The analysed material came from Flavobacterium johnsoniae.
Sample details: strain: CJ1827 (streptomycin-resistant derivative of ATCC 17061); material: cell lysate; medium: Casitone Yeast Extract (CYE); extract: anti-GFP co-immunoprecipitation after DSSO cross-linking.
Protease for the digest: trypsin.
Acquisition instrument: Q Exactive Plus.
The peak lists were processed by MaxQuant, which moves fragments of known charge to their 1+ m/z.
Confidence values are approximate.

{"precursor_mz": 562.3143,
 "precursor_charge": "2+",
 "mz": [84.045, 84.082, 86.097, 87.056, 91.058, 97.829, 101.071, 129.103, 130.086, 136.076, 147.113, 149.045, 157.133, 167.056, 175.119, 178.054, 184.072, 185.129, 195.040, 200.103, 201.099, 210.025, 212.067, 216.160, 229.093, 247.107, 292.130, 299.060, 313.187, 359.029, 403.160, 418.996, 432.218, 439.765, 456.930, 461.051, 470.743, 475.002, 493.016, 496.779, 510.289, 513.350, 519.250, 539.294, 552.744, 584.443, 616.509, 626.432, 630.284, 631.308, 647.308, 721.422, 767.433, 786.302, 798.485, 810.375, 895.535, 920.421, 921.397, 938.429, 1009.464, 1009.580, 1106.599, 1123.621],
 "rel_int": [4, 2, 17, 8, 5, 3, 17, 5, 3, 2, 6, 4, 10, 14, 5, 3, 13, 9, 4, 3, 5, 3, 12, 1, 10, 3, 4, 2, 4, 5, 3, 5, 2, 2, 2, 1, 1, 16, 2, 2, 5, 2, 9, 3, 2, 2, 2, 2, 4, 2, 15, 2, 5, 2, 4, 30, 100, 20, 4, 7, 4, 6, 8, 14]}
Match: NNPD[Carbamidomethyl]LRPIK
P(correct): 90%
Formula: C48H82N16O15
Share of listed intensity explained: 42%
Cleavages seen: 6 of 8
From protein: SusC-like TonB-dependent receptor (Fjoh_0403, A5FMY7)
Protein's organism: Flavobacterium johnsoniae
Peak annotations: 84.082 K-NH3 immonium, 86.097 L/I immonium, 87.056 a1+, 129.103 y1-H2O+, 130.086 y1-NH3+, 147.113 y1+, 201.099 a2+, 212.067 b2-NH3+, 229.093 b2+, 496.779 y8-NH3++, 513.350 y4+, 539.294 internal-PD[Carbamidomethyl]LR, 626.432 y5+, 798.485 y6+, 895.535 y7+, 1009.580 y8+, 1123.621 p+